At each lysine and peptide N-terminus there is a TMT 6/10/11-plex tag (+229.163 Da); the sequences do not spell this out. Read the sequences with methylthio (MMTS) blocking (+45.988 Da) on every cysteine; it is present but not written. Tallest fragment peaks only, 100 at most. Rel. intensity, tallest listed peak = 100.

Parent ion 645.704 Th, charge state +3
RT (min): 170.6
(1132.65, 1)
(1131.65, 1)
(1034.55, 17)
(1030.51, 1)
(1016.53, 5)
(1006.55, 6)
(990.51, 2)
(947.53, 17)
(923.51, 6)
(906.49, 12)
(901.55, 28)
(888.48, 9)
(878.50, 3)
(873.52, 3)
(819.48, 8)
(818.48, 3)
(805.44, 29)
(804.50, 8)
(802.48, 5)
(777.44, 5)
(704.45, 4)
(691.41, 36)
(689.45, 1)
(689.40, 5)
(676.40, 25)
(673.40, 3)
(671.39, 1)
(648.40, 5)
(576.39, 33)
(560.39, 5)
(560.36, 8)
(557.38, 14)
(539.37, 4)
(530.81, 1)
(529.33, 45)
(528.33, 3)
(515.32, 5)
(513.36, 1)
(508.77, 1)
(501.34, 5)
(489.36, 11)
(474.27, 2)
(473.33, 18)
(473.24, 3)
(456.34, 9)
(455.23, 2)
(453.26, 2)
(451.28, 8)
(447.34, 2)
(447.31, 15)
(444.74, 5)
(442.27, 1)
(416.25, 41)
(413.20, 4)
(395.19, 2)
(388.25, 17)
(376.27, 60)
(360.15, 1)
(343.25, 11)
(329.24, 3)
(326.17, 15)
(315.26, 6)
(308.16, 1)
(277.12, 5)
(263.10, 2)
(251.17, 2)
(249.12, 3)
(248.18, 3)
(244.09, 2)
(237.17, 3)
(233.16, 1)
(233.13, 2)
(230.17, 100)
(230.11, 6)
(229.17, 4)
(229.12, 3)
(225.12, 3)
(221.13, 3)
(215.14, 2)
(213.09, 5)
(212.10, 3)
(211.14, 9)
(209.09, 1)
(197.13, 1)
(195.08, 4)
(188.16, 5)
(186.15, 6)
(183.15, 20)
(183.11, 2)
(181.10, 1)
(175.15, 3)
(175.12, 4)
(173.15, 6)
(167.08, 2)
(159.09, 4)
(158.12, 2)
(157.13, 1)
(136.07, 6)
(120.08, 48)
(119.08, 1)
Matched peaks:
m/z 120.08: F immonium
m/z 159.09: W immonium
m/z 183.15: internal PL-CO
m/z 211.14: internal PL
m/z 212.10: internal TQ-H2O
m/z 229.12: internal LD
m/z 230.11: internal TQ
m/z 230.17: tag ion
m/z 249.12: internal FE-CO
m/z 277.12: internal FE
m/z 326.17: internal PLD
m/z 376.27: y1
m/z 388.25: a1
m/z 413.20: internal PLDS
m/z 416.25: b1
m/z 442.27: y6-H2O(2+)
m/z 451.28: y6(2+)
m/z 489.36: y2
m/z 501.34: a2
m/z 529.33: b2
m/z 576.39: y3
m/z 648.40: a3
m/z 673.40: y4-H2O
m/z 676.40: b3
m/z 691.41: y4
m/z 777.44: a4
m/z 804.50: y5
m/z 805.44: b4
m/z 878.50: a5
m/z 888.48: b5-H2O
m/z 901.55: y6
m/z 906.49: b5
m/z 1006.55: a6
m/z 1016.53: b6-H2O
m/z 1034.55: b6
Shortlist:
  WLFETQPLDSIK: 99%
Modifications: only the fixed ones | Formula: C86[13C]8H145N17[15N]2O24 | Theoretical neutral mass: 1934.0919 Da | Explained intensity: 71% | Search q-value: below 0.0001

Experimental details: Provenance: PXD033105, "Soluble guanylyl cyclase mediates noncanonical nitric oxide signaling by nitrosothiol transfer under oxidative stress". The study covers Mus musculus and Rattus norvegicus. The peptides come from proteins digested with trypsin. The measurements were made on Q Exactive HF.